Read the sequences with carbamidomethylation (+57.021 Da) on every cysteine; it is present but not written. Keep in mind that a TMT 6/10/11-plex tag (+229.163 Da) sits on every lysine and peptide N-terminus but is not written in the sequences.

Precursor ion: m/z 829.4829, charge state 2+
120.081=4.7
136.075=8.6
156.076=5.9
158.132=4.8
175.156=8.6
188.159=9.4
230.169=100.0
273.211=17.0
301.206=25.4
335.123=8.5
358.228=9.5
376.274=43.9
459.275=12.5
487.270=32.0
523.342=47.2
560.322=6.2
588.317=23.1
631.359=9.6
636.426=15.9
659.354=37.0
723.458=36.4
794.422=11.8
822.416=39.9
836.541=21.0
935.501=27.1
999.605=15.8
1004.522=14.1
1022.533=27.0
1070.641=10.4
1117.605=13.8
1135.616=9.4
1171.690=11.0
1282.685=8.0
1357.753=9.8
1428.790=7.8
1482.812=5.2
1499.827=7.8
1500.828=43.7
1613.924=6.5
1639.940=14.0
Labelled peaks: imm. F = 120.08, imm. Y = 136.08, cleaved tag = 230.17, a1+ = 273.21, b1+ = 301.21, b2+ = 358.23, y1+ = 376.27, a3+ = 459.28, b3+ = 487.27, y2+ = 523.34, a4+ = 560.32, b4+ = 588.32, a5+ = 631.36, y3+ = 636.43, b5+ = 659.35, y4+ = 723.46, a6+ = 794.42, b6+ = 822.42, y5+ = 836.54, b7+ = 935.50, y6+ = 999.61, b8-H2O+ = 1004.52, b8+ = 1022.53, y7+ = 1070.64, b9-H2O+ = 1117.61, b9+ = 1135.62, y8+ = 1171.69, b10+ = 1282.69, y10+ = 1357.75
Candidate: AGETAYLSIFK, high
Formula: C72[13C]8H126N14[15N]2O21
Precursor error: +1.2 ppm
Matched intensity: 84%
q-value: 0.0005
Precursor neutral mass: 1656.951 Da
Order not fixed by the main ion series: none

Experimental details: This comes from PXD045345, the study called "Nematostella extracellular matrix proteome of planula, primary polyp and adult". Source species: Nematostella vectensis. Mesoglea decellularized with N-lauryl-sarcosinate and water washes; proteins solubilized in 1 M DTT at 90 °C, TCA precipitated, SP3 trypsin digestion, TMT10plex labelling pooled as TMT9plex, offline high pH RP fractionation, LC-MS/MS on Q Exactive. The sample: material: decellularized mesoglea (extracellular matrix). Proteins were proteolysed with trypsin. These spectra were measured on Q Exactive.